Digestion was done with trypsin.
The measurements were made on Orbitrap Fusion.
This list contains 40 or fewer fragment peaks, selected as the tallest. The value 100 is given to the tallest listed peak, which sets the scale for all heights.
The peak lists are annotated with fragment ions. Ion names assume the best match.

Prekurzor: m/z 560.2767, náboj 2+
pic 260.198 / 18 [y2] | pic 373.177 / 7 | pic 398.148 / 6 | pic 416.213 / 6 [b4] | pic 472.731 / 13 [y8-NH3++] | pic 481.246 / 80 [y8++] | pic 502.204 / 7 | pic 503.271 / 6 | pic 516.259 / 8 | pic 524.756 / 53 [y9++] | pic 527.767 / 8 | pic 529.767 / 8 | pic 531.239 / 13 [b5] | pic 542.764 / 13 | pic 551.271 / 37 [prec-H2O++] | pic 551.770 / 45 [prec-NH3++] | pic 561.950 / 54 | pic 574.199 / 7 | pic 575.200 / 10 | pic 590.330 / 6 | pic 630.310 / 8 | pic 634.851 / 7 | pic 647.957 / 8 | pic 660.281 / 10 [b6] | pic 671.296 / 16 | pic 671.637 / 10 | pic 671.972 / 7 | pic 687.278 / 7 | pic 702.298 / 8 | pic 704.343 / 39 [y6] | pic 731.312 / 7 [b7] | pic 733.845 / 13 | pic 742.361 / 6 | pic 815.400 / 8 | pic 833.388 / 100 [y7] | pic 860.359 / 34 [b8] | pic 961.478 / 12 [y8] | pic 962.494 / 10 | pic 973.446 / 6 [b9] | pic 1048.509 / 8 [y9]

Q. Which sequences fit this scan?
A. ASKEDEAEIK
Estimated probability: 99%

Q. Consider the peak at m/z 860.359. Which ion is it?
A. m/z 860.359 is identified as b8, representing the first 8 residues (ASKEDEAE), charge 1+.

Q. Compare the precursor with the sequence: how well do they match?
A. The theoretical value, m/z 560.2800, yields a relative error of -6.0 ppm.

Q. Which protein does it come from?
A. Periplasmic chaperone PpiD (NU08_1019, A0A444W388, Flavobacterium anhuiense), residues 241 to 250; the same sequence is also encoded elsewhere (other genes: 1).

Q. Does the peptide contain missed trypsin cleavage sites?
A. 1, located after K3.